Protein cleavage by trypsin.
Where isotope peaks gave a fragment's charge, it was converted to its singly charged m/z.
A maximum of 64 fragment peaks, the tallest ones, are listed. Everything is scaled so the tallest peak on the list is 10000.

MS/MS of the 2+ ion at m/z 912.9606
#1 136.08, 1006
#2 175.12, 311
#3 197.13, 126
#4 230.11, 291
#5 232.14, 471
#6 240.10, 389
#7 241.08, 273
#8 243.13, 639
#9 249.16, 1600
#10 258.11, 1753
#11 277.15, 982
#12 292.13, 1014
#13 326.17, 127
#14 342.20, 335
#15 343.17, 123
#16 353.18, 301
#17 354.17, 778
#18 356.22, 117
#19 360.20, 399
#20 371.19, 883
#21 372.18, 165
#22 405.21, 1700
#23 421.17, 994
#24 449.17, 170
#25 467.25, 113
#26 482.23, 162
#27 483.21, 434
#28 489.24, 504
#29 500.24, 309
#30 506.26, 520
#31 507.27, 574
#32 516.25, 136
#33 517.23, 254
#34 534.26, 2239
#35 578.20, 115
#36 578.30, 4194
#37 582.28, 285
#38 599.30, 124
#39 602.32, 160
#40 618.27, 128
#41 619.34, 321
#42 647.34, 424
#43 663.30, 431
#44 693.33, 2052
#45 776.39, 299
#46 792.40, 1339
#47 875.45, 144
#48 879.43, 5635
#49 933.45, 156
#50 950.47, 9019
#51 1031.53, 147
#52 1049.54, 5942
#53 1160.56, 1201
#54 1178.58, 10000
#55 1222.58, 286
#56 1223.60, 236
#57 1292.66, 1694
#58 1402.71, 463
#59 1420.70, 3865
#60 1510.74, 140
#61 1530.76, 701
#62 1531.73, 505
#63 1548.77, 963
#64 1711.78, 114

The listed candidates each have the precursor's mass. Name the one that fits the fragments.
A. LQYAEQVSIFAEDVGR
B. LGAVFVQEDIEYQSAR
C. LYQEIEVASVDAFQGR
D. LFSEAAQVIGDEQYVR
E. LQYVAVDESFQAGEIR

Answer: C

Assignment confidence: firm, 99%
Peak annotations: y1 (175.12), y2 (232.14), y3 (360.20), y4 (507.27), y5 (578.30), y6 (693.33), y7 (792.40), y8 (879.43), y9 (950.47), y10 (1049.54), y11 (1178.58), y13 (1420.70), y14 (1548.77), b2 (277.15), b3 (405.21), b4 (534.26), b5 (647.34), b6 (776.39), b7 (875.45), y3-NH3 (343.17), y9-NH3 (933.45), y10-H2O (1031.53), y11-H2O (1160.56), y13-H2O (1402.71), y14-H2O (1530.76), y14-NH3 (1531.73), b4-H2O (516.25), b4-NH3 (517.23), a2 (249.16), a4 (506.26), a5 (619.34), int. QE-CO (230.11), int. QE-H2O (240.10), int. EI (243.13), int. QE (258.11), int. YQ (292.13), int. IEV (342.20), int. QEI-H2O (353.18), int. QEI (371.19), int. YQE (421.17), int. QEIE (500.24), Y immonium (136.08)